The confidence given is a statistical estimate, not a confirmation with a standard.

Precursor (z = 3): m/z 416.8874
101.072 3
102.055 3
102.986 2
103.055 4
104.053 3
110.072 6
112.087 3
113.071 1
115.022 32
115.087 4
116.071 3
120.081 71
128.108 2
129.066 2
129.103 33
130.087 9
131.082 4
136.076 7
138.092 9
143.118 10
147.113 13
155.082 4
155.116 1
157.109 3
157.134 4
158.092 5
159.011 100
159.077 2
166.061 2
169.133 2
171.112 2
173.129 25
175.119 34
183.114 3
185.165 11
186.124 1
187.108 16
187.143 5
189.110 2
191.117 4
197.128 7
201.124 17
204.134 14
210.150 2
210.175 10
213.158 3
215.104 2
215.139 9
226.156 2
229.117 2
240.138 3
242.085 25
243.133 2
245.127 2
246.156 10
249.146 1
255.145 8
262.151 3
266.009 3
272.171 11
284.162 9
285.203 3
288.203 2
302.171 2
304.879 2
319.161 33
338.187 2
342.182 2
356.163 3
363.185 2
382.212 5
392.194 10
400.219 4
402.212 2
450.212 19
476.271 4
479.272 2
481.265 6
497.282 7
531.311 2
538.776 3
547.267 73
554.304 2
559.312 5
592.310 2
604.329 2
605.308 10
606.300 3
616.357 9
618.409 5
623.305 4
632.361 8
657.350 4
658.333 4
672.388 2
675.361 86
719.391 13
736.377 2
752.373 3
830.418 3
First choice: RKPDFGQ(+0.98)FPR
Certainty: 0.75
Lower-ranked matches: none of these (confidence 0.25)
Measured neutral mass: 1247.640 Da
Labelled peaks:
y1+	175.119
y2+	272.171
y5+	605.308
y6+	752.373
b2+	285.203
b4+	497.282
b4++	249.146
b7+	830.418
y1-H2O+	157.109
y1-NH3+	158.092
y2-NH3+	255.145
y3-NH3+	402.212
b4-H2O+	479.272
b4-H2O++	240.138
b6-H2O++	342.182
R-NH3 immonium	112.087
F immonium	120.081

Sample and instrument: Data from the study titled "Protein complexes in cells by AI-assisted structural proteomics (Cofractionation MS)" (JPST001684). This sample is of Bacillus subtilis subsp. subtilis str. 168 origin. The digesting enzyme was trypsin. Data acquired on Q Exactive.